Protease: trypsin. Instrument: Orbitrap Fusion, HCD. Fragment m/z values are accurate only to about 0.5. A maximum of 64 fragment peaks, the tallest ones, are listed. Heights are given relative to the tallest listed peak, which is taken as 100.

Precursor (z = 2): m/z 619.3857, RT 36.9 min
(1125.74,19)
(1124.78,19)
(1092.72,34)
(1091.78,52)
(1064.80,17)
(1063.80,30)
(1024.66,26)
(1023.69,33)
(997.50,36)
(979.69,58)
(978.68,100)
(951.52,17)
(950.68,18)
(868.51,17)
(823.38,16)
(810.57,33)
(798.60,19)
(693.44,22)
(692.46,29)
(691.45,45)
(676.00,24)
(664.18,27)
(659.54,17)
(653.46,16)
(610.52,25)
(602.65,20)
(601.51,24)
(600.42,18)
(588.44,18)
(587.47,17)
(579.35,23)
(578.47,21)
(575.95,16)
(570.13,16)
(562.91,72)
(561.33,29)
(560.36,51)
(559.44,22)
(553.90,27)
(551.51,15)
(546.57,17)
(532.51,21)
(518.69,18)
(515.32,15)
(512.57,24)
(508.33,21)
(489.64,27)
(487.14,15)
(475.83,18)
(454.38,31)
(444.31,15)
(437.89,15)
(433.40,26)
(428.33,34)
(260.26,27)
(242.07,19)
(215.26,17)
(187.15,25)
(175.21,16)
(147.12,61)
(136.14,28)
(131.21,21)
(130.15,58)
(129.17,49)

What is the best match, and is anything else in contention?
1. ITGTARPLPAIK (very strong, 99%)

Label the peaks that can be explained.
[(129.17, "y1-H2O"), (130.15, "y1-NH3"), (147.12, "y1"), (187.15, "a2"), (215.26, "b2"), (260.26, "y2"), (428.33, "y4"), (433.40, "y8^2+"), (444.31, "b5"), (454.38, "b9^2+"), (512.57, "y10^2+"), (546.57, "b11^2+"), (562.91, "y11^2+"), (600.42, "b6"), (610.52, "precursor-H2O^2+"), (810.57, "b8"), (950.68, "a10"), (978.68, "b10"), (979.69, "b10 isotope"), (1023.69, "y10"), (1024.66, "y10 isotope"), (1091.78, "b11"), (1092.72, "b11 isotope"), (1124.78, "y11")]

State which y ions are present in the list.
y1, y2, y4, y8, y10 and y11.

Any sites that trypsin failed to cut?
The peptide contains none.

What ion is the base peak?
m/z 978.68 is b10: the first 10 residues (ITGTARPLPA), charge 1+.

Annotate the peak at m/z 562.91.
You are looking at y11^2+ at m/z 562.91, which corresponds to the last 11 residues (TGTARPLPAIK), charge 2+.